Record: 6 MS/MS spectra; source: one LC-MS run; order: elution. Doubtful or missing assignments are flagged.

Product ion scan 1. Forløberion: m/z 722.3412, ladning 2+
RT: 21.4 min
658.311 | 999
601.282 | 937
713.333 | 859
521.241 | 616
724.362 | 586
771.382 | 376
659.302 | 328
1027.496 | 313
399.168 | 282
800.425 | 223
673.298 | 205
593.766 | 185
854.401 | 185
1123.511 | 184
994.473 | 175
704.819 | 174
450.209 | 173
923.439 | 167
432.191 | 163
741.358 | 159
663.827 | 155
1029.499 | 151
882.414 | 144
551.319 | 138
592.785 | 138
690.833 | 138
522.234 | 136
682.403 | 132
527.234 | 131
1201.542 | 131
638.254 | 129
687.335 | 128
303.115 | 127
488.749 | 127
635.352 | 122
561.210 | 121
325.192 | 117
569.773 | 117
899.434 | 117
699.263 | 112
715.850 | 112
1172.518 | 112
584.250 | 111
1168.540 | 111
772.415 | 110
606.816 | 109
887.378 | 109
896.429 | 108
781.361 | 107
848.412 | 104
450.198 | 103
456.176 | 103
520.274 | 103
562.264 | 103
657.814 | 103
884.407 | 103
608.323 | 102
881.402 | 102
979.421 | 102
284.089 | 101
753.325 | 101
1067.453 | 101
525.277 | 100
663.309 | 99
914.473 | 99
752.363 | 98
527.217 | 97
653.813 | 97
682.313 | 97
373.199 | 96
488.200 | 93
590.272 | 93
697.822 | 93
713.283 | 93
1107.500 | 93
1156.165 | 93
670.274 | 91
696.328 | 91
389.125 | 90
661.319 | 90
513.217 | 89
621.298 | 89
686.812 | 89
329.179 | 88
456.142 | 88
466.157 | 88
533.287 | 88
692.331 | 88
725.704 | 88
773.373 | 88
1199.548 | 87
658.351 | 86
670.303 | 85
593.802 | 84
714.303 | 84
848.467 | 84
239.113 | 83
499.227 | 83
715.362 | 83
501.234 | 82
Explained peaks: 658.311 -> y5; 601.282 -> y9²⁺; 713.333 -> p-H2O²⁺; 521.241 -> y4; 771.382 -> y6; 1027.496 -> y8; 399.168 -> b3-H2O; 673.298 -> b5; 1123.511 -> b9; 994.473 -> b8; 923.439 -> b7; 432.191 -> y3-H2O; 882.414 -> y7-NH3; 527.234 -> b4-H2O; 1201.542 -> y9; 899.434 -> y7; 450.198 -> y3; 562.264 -> b9²⁺; 657.814 -> y10²⁺
Match: ELC(pam)QQIHAEC(pam)K
Certainty: confident, 99%
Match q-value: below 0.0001

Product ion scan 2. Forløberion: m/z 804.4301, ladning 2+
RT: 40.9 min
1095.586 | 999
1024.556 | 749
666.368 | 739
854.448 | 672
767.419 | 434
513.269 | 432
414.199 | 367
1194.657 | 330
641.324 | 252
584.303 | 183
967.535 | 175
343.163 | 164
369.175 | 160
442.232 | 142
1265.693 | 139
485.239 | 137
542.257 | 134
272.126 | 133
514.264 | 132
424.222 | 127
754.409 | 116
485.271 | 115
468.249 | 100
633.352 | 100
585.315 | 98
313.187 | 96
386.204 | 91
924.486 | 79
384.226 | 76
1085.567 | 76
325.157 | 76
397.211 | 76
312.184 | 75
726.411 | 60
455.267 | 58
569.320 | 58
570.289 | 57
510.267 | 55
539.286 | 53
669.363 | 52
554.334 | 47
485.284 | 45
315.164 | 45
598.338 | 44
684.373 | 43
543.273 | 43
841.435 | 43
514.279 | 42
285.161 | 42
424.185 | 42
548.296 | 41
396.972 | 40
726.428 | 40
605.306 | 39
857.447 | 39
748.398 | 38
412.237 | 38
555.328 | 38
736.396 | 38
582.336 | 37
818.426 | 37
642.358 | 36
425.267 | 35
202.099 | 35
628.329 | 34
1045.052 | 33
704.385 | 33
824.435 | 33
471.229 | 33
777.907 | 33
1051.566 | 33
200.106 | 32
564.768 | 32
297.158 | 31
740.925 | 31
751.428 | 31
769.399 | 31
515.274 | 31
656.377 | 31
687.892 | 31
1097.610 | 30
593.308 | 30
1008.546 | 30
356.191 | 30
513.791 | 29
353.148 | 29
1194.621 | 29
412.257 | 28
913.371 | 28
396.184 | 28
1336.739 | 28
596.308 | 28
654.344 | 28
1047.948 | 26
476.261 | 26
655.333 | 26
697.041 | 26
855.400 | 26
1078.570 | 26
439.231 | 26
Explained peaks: 1095.586 -> y11; 1024.556 -> y10; 666.368 -> y6; 854.448 -> y8; 767.419 -> y7; 513.269 -> b6; 414.199 -> b5; 1194.657 -> y12; 641.324 -> b8; 584.303 -> b7; 967.535 -> y9; 343.163 -> b4; 1265.693 -> y13; 272.126 -> b3; 754.409 -> b9; 485.271 -> a6; 633.352 -> y13²⁺; 313.187 -> int AAAV; 386.204 -> a5; 924.486 -> b11-H2O; 312.184 -> y2; 726.411 -> a9; 569.320 -> y5; 539.286 -> y11-H2O²⁺; 315.164 -> a4; 841.435 -> b10; 548.296 -> y11²⁺; 736.396 -> b9-H2O; 425.267 -> y3; 704.385 -> y15²⁺; 396.184 -> b5-H2O; 1336.739 -> y14; 1078.570 -> b13-H2O
Match: AEAAAVAGLSTPGSLHR
Certainty: confident, 99%
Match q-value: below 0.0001

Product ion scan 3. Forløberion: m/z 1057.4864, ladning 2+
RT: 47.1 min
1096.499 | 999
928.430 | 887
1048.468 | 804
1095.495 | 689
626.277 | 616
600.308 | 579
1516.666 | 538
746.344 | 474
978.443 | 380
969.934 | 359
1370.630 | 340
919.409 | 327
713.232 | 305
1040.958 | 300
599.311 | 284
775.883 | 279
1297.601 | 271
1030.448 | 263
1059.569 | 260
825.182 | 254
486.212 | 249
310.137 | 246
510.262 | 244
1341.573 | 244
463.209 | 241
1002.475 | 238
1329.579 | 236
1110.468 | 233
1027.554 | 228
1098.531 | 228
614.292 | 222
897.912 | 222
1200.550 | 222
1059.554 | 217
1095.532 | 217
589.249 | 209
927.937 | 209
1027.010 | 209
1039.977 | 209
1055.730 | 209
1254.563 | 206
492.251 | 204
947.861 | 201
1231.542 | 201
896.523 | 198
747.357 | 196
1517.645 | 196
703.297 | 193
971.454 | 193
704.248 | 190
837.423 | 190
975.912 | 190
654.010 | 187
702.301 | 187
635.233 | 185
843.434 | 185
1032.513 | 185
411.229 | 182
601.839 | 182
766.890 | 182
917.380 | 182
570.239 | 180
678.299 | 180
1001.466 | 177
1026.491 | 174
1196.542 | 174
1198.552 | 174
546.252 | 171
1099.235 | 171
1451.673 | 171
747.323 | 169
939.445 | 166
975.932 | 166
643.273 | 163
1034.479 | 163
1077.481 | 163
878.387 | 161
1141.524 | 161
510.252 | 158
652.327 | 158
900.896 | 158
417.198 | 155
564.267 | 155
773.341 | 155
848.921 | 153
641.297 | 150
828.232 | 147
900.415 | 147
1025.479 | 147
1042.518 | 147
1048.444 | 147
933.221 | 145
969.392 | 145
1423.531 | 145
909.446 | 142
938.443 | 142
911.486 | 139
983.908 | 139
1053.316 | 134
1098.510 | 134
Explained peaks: 1048.468 -> p-H2O²⁺; 1095.495 -> y10; 626.277 -> y5; 746.344 -> b7; 978.443 -> y18²⁺; 969.934 -> y18-NH3²⁺; 919.409 -> y17-NH3²⁺; 599.311 -> b6; 1297.601 -> y12; 486.212 -> b5; 927.937 -> y17²⁺; 1231.542 -> b12; 1001.466 -> b10-H2O; 1196.542 -> y11; 1451.673 -> y14-CH4SO; 1077.481 -> y10-H2O; 900.415 -> b9-H2O; 1025.479 -> p-CH4SO²⁺; 1098.510 -> b11-H2O
Match: ASTPEIM(ox)ATTPDGTVSYDNK
Certainty: confident, 99%
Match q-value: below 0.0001

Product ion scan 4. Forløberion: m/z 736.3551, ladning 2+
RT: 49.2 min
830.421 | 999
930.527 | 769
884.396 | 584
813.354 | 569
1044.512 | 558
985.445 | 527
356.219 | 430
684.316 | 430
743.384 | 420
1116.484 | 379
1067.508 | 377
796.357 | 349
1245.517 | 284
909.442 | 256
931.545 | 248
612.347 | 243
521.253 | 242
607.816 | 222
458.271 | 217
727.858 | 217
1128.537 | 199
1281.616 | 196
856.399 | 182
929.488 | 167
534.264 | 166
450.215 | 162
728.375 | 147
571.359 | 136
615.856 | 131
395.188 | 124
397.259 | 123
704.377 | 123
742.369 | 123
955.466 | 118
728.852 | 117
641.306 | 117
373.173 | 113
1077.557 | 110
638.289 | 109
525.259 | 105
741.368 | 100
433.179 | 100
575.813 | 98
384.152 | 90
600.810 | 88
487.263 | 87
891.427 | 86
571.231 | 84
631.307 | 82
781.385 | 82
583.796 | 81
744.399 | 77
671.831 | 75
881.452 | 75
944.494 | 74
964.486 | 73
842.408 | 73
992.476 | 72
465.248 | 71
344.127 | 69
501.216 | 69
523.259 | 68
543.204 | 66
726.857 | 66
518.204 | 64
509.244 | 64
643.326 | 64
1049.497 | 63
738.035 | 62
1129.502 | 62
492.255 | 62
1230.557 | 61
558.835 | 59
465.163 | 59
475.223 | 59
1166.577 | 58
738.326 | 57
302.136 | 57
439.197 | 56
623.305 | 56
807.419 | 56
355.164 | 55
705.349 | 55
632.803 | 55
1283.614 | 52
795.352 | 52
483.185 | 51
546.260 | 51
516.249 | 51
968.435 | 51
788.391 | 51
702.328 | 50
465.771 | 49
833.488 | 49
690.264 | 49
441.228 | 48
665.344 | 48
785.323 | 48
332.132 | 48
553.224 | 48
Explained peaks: 884.396 -> y7; 813.354 -> y6; 985.445 -> y8; 356.219 -> b3; 684.316 -> y5; 1116.484 -> y9; 1245.517 -> y10; 521.253 -> y4; 450.215 -> y3; 433.179 -> int EMTA; 487.263 -> b4; 475.223 -> int IEMT; 302.136 -> int TAE; 795.352 -> y6-H2O; 788.391 -> b7
Match: LIEMTAEYAC(pam)TR
Certainty: confident, 99%
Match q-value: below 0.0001

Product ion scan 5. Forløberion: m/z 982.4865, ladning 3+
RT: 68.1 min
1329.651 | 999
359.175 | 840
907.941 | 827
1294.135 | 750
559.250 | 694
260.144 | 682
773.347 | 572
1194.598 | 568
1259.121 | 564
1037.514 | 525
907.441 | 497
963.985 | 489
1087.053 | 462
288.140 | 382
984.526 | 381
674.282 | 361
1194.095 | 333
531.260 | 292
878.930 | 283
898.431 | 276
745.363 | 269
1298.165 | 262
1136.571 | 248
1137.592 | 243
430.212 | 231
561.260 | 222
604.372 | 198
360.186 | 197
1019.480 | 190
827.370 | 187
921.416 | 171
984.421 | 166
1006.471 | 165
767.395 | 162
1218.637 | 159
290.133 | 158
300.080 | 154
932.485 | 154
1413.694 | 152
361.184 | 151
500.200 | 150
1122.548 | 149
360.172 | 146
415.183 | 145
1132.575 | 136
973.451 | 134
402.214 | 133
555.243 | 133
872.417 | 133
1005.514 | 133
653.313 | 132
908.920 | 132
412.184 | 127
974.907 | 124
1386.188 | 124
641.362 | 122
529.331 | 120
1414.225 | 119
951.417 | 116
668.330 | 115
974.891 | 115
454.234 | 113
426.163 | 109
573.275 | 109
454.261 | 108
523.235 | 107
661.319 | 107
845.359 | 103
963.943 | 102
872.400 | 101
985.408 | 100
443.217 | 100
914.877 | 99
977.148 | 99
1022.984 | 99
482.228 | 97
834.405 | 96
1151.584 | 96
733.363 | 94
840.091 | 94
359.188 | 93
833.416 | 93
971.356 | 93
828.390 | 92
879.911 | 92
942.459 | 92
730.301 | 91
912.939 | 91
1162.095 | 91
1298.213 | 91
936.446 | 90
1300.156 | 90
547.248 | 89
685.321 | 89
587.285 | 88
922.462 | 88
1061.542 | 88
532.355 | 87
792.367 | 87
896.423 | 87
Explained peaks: 1329.651 -> y25²⁺; 359.175 -> b3; 907.941 -> y17²⁺+i; 1294.135 -> y24²⁺; 559.250 -> b5; 260.144 -> a2; 773.347 -> b7; 1194.598 -> y22²⁺+i; 1037.514 -> y19²⁺; 907.441 -> y17²⁺; 963.985 -> y18²⁺; 1087.053 -> y20²⁺; 288.140 -> b2; 674.282 -> b6; 1194.095 -> y22²⁺; 531.260 -> a5; 878.930 -> y16²⁺; 898.431 -> y17-H2O²⁺; 1136.571 -> y21²⁺; 430.212 -> b4; 604.372 -> y5; 1019.480 -> b9; 1122.548 -> y10; 415.183 -> int AEDV; 1132.575 -> b10; 402.214 -> a4; 872.417 -> b8; 1005.514 -> y19-CH4SO²⁺; 1386.188 -> y26²⁺; 443.217 -> int EDVV; 1162.095 -> y22-CH4SO²⁺
Match: C(pam)LAAEDVVFIGPDTHAIQAM(ox)GDKIESK
Certainty: confident, 99%
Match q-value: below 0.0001

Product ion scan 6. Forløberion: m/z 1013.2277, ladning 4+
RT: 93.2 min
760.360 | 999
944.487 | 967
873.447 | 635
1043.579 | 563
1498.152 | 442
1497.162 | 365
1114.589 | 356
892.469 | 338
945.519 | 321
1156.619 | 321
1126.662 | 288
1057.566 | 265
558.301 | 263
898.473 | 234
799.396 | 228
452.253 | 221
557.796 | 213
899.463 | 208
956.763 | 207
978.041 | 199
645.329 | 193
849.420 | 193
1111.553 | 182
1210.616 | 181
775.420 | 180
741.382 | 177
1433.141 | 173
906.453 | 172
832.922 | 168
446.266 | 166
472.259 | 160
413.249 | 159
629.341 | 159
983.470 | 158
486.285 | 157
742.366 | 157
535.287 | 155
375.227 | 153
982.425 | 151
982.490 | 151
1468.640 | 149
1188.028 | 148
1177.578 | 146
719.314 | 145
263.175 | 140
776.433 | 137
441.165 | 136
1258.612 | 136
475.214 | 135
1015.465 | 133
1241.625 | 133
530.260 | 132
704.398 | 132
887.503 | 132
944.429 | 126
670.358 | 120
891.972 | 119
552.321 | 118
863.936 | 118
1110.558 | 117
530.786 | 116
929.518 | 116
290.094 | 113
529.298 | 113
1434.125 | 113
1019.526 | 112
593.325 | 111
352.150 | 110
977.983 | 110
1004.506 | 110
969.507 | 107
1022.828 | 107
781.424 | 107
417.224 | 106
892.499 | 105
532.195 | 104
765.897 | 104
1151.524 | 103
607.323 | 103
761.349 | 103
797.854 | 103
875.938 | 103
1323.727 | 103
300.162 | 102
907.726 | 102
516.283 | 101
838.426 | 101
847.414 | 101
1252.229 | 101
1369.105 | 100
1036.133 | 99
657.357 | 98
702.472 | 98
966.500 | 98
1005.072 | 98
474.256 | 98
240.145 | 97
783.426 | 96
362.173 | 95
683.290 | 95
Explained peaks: 944.487 -> b9; 873.447 -> b8; 1497.162 -> y25²⁺; 1114.589 -> b11; 1057.566 -> b10; 1468.640 -> y24²⁺; 1036.133 -> y26³⁺
Match: M(ox)LDEGVIVALGSDFNPNAYC(pam)FSMPMVM(ox)HLAC(pam)VNMR
Certainty: doubtful, 15%
Other contenders: M(ox)LDEGVIVALGSDFNPNAYC(pam)FSMPM(ox)VMHLAC(pam)VNMR, doubtful, 15%; M(ox)LDEGVIVALGSDFNPNAYC(pam)FSM(ox)PMVMHLAC(pam)VNMR, doubtful, 10%; M(ox)LDEGVIVALGSDFNPNAYC(pam)FSMPMVMHLAC(pam)VNM(ox)R, doubtful, 5%

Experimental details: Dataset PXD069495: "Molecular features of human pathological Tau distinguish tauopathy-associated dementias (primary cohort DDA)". Source species: Homo sapiens. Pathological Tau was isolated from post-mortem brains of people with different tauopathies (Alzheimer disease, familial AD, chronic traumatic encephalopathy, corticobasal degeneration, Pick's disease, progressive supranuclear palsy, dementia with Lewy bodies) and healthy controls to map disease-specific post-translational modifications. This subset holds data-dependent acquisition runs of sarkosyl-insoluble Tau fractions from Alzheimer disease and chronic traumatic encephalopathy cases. Cortex homogenised, sarkosyl-insoluble fraction isolated by ultracentrifugation, FASP trypsin digestion with acrylamide alkylation, C18 desalting; nanoElute C18 90 min gradient on timsTOF Pro in DDA-PASEF mode. Conditions of this sample: material: cerebral cortex; clinical group: chronic traumatic encephalopathy; extract: sarkosyl-insoluble fraction. Digestion was done with trypsin. Source instrument: timsTOF Pro.